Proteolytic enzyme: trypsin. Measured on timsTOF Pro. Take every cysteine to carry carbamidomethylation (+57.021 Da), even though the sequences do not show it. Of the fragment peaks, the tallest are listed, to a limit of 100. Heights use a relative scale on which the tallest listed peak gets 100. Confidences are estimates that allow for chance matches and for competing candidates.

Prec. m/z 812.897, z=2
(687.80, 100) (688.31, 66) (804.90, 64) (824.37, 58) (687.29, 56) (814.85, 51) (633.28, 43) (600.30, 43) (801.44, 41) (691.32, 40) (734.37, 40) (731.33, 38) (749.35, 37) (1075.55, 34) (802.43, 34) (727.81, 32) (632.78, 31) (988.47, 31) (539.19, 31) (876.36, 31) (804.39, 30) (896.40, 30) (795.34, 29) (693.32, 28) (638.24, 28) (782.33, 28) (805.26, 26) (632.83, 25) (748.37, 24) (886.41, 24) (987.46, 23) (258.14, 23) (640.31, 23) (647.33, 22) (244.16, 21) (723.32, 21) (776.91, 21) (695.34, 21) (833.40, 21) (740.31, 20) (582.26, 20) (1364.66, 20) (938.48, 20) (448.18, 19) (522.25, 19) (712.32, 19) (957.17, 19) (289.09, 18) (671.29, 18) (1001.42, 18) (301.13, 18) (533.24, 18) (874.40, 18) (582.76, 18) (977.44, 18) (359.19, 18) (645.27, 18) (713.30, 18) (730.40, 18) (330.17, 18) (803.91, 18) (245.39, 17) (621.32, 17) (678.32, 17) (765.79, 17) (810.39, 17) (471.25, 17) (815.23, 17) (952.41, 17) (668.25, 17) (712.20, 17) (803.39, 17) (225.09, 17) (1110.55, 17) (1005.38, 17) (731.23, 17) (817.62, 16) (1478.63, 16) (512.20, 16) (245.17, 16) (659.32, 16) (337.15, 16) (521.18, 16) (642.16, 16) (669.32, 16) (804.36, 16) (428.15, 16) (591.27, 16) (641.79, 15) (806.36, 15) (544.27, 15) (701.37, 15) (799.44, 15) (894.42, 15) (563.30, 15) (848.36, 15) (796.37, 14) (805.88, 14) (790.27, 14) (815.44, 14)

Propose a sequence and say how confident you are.
TGVEYHHAGTQTVPK (prob. 99%)

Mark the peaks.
{"y_2": 244.16, "b_3": 258.14, "b_11-H2O^2": 582.26, "b_11-NH3^2": 582.76, "b_11^2": 591.27, "b_12-H2O^2": 632.78, "b_12-NH3^2": 633.28, "b_12^2": 641.79, "b_6": 687.29, "b_13^2": 691.32, "y_7": 730.40, "b_14-NH3^2": 731.33, "a_7": 796.37, "y_8": 801.44, "precursor-H2O^2": 803.91, "precursor-NH3^2": 804.39, "b_7-H2O": 806.36, "b_7": 824.37, "y_9": 938.48, "b_9": 952.41, "y_10": 1075.55}

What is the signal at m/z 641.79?
m/z 641.79 is identified as b_12^2, representing the first 12 residues (TGVEYHHAGTQT), charge 2+.

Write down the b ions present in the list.
b3, b6, b7, b9, b11, b12 and b13.

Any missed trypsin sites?
No, none.

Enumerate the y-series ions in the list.
y2, y7, y8, y9 and y10.